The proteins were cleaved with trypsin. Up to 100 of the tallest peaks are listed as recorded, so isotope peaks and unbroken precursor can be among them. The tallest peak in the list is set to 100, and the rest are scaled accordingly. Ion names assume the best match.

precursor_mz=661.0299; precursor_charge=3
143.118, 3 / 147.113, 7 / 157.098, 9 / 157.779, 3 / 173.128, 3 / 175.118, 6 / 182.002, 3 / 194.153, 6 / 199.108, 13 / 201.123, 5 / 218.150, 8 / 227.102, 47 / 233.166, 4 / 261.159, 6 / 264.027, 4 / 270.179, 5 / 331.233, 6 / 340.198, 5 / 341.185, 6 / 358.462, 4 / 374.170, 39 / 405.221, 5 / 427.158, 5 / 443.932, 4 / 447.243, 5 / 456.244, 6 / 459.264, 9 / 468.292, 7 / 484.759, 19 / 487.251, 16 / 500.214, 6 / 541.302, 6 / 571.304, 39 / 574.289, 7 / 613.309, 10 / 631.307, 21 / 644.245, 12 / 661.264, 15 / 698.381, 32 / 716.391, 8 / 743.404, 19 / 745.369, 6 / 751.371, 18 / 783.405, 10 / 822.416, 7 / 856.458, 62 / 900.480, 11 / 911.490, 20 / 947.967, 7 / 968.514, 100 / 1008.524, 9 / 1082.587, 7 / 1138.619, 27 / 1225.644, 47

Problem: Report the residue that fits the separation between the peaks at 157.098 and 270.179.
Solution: The gap comes to 113.081. The residue that fits is leucine or isoleucine (L/I), residue mass 113.084.

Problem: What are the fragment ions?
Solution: 147.113: y1; 218.150: y2; 331.233: y3; 468.292: y4; 698.381: y6; 911.490: y9; 456.244: y9++; 968.514: y10; 484.759: y10++; 541.302: y11++; 1138.619: y12; 1225.644: y13; 743.404: y15++; 856.458: y17++; 571.304: y17+++; 157.098: b2; 270.179: b3; 900.480: b9; 201.123: y2-NH3; 341.185: y6-NH3++; 447.243: y9-H2O++; 199.108: internal PE-CO; 227.102: internal PE; 233.166: internal FL-CO; 261.159: internal FL; 374.170: internal PEF; 487.251: internal IPEF; 574.289: internal PEFLS; 631.307: internal PEFLSG

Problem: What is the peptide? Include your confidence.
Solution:
  VGIPEFLSGIGGGVETHIAK | 99%